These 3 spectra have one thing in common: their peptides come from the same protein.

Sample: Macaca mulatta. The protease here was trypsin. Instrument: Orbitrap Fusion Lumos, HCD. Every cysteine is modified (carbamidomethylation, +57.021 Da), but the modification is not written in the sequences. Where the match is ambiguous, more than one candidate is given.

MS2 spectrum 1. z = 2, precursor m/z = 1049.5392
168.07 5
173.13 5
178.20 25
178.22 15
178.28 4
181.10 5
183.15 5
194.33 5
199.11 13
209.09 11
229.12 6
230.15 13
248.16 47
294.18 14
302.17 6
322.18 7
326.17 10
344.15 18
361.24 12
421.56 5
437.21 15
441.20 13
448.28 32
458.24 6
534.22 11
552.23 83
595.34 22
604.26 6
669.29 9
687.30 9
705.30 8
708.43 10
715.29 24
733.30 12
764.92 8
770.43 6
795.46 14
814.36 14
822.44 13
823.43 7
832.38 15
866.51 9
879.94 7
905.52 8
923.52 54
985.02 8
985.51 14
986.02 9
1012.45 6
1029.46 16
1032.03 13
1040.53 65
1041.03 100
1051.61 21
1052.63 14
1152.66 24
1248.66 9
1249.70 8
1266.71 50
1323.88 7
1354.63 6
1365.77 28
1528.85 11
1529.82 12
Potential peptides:
  EPLDDYVNTKGASLFSITK 0.99
Fragment assignments: 1041.03 = parent-NH3^2; 552.23 = b5-H2O; 1040.53 = parent-H2O^2; 923.52 = y9; 1266.71 = y12; 248.16 = y2; 448.28 = y4; 1365.77 = y13; 715.29 = b6-H2O; 1152.66 = y11; 595.34 = y5; 1051.61 = y10; 344.15 = internal-LDD; 1029.46 = b9-H2O; 832.38 = b7; 437.21 = b4-H2O; 795.46 = y7; 814.36 = b7-H2O; 441.20 = internal-PLDD; 199.11 = a2; 822.44 = y15^2; 230.15 = y2-H2O; 733.30 = b6; 361.24 = y3; 1528.85 = y14; 209.09 = b2-H2O; 708.43 = y6; 687.30 = b13-NH3^2; 866.51 = y8; 764.92 = y14^2; 1249.70 = y12-NH3; 905.52 = y9-H2O; 985.02 = y18^2; 879.94 = y16^2; 322.18 = b3-H2O; 604.26 = internal-PLDDY; 229.12 = internal-LD

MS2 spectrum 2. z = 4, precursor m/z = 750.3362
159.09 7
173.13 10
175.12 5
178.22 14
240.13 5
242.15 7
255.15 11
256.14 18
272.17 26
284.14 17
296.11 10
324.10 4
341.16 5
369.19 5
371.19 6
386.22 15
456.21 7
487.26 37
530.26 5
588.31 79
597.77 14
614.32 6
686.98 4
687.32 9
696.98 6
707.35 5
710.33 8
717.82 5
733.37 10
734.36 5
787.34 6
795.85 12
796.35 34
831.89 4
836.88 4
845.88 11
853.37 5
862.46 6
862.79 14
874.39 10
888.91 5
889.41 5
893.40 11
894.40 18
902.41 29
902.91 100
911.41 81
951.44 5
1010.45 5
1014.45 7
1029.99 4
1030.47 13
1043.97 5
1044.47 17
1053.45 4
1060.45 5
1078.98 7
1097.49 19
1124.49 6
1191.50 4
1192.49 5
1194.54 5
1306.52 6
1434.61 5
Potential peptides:
  AGLEKN[Deamidated]YCRNPDGDVGGPWCYTTNPR 0.85
  AGLEKNYCRN[Deamidated]PDGDVGGPWCYTTNPR 0.15
Fragment assignments under the best match: 902.91 = b17^2; 911.41 = y7; 588.31 = y5; 487.26 = y4; 796.35 = b14^2; 272.17 = y2; 1097.49 = y8; 256.14 = internal-PW-CO; 894.40 = b17-NH3^2; 284.14 = internal-PW; 1044.47 = b19^2; 386.22 = y3; 597.77 = y9^2; 255.15 = y2-NH3; 845.88 = b15^2; 893.40 = y7-H2O; 874.39 = b16^2; 733.37 = y6-H2O; 296.11 = internal-YC-CO; 710.33 = b12^2; 242.15 = b3; 159.09 = W immonium; 456.21 = y7^2; 1124.49 = b20^2; 371.19 = b4; 787.34 = b14-H2O^2; 614.32 = b6; 951.44 = b18^2; 1194.54 = y9; 175.12 = y1; 341.16 = internal-GPW; 734.36 = y6-NH3; 369.19 = y3-NH3; 836.88 = b15-H2O^2; 324.10 = internal-YC

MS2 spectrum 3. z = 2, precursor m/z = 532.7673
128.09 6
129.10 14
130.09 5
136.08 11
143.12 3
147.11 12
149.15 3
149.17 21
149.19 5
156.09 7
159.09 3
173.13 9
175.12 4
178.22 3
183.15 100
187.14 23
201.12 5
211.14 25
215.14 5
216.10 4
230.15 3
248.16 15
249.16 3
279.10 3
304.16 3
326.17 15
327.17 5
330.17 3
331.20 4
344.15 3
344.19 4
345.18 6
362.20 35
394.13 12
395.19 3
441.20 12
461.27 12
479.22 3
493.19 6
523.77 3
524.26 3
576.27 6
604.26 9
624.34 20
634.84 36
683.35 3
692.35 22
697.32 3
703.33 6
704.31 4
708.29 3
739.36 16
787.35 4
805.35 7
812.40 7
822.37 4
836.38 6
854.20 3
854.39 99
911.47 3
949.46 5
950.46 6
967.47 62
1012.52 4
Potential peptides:
  PLDDYVNTK 0.99
Fragment assignments: 183.15 = a2; 854.39 = y7; 967.47 = y8; 362.20 = y3; 211.14 = b2; 624.34 = y5; 739.36 = y6; 248.16 = y2; 326.17 = b3; 129.10 = y1-H2O; 461.27 = y4; 394.13 = internal-DDY; 441.20 = b4; 147.11 = y1; 136.08 = Y immonium; 604.26 = b5; 703.33 = b6; 493.19 = internal-DDYV; 836.38 = y7-H2O; 345.18 = y3-NH3; 950.46 = y8-H2O iso1; 576.27 = a5; 949.46 = y8-H2O; 130.09 = y1-NH3; 344.19 = y3-H2O; 216.10 = internal-NT; 344.15 = internal-LDD; 230.15 = y2-H2O; 279.10 = internal-DY; 304.16 = y5-NH3^2; 523.77 = parent-H2O^2

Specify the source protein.
Plasminogen (PLG, P12545).

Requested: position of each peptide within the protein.
EPLDDYVNTKGASLFSITK (20-38), PLDDYVNTK (21-29), AGLEKNYCRNPDGDVGGPWCYTTNPR (524-549).

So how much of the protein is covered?
The coverage comes to 45 of 810 residues, or 6%.